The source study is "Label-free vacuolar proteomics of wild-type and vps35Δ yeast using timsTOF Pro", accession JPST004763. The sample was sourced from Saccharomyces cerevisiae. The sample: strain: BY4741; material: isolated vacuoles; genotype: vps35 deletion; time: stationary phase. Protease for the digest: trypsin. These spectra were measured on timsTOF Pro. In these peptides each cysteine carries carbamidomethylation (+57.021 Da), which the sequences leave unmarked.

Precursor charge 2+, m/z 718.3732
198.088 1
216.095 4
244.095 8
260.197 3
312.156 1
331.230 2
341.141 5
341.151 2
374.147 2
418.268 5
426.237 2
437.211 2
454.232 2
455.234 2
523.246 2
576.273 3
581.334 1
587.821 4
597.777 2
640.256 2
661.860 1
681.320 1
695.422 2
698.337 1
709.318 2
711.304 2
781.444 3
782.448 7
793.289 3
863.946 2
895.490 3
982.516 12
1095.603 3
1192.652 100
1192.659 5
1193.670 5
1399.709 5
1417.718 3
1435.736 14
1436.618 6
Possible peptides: {"NEPISNSLYSAIK": "confident"}
Mods: none
Calculated monoisotopic mass: 1434.7355 Da
Cleavages seen: 9 of 12
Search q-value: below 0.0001
Protein match: Polyamine transporter 4 (TPO4, Q12256)
Protein positions: 627-639
Order not fixed by the main ion series: N1-E2, S7-L8, I12-K13
Fragment matches:
198.088 1 unassigned
216.095 4 a2
244.095 8 b2
260.197 3 y2
312.156 1 unassigned
331.230 2 y3
341.141 5 b3
341.151 2 unassigned
374.147 2 unassigned
418.268 5 y4
426.237 2 a4
437.211 2 b4-NH3
454.232 2 b4
455.234 2 unassigned
523.246 2 b5-H2O
576.273 3 unassigned
581.334 1 y5
587.821 4 y11-H2O++
597.777 2 unassigned
640.256 2 unassigned
661.860 1 unassigned
681.320 1 unassigned
695.422 2 unassigned
698.337 1 unassigned
709.318 2 unassigned
711.304 2 unassigned
781.444 3 y7
782.448 7 unassigned
793.289 3 unassigned
863.946 2 unassigned
895.490 3 y8
982.516 12 y9
1095.603 3 y10
1192.652 100 unassigned
1192.659 5 y11
1193.670 5 y11 isotope
1399.709 5 unassigned
1417.718 3 unassigned
1435.736 14 prec
1436.618 6 unassigned